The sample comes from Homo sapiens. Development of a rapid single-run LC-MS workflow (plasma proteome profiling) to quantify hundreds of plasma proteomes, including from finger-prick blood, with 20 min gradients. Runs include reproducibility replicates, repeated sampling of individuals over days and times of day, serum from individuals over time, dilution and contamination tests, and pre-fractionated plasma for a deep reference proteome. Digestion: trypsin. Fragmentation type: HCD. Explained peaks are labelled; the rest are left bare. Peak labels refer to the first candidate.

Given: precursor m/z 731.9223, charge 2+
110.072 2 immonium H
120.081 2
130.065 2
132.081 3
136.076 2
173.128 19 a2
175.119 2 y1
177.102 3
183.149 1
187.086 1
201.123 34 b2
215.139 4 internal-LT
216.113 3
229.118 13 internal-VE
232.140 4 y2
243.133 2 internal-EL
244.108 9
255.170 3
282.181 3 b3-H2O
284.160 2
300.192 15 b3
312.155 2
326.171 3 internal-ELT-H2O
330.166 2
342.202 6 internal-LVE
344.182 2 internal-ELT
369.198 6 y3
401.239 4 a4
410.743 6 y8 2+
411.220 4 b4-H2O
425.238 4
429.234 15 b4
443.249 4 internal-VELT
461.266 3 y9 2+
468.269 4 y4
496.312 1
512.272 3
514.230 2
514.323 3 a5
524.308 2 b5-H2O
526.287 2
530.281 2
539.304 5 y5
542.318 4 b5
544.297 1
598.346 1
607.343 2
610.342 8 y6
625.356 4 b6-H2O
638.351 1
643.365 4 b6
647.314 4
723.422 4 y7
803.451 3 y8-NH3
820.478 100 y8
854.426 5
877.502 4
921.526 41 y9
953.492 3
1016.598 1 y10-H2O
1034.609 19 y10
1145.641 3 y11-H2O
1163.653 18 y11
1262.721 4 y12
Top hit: SLVELTPIAAVHGR [firm]
Molecular formula: C65H111N19O19 | Calculated monoisotopic mass: 1461.8304 Da | Share of listed intensity explained: 84% | Backbone bonds with an ion: 12 of 13 | Protein match: A disintegrin and metalloproteinase with thrombospondin motifs 13 (ADAMTS13, Q76LX8) | Location: 373-386 | Measured neutral mass: 1461.830 Da